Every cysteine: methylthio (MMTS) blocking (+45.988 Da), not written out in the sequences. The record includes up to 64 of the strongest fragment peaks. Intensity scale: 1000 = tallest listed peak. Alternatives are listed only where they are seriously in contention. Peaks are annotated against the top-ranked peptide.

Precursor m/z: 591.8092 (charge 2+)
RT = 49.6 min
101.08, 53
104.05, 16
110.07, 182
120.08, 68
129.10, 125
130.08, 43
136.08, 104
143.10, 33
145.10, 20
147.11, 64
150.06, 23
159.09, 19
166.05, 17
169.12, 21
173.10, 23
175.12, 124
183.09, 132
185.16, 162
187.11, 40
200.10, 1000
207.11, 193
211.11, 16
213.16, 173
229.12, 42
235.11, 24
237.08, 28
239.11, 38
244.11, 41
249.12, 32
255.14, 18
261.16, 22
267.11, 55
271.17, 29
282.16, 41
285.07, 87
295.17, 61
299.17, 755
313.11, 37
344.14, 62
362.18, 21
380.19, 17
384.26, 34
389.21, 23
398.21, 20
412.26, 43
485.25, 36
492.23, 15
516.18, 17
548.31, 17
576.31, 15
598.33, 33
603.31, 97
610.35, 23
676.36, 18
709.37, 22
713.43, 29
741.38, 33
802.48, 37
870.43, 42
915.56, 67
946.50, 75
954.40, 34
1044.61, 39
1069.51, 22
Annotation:
mz,ion
147.11,y1 +K
261.16,y2 +N
398.21,y3 +H
485.25,y4 +S
598.33,y5 +L
1069.51,y9
229.12,b2 +LD
344.14,b3 +D
709.37,y6-NH3
211.11,b2-H2O
110.07,immonium H
Proposed sequence: LDDLQLSHNK, 90%
Theoretical neutral mass: 1181.6041 Da; Explained intensity: 11%; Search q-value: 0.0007; Protein: Lumican (LUM, P51890); Location: 142-151; Measured neutral mass: 1181.604 Da; Termini: one end was not made by the enzyme; Residues the ladder does not order: L4-Q5

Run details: The sample originates from Gallus gallus. The sample: strain: specific-pathogen-free White Leghorn; material: spleen; time: 4 days post-infection. Protein cleavage by trypsin. The measurements were made on Q Exactive.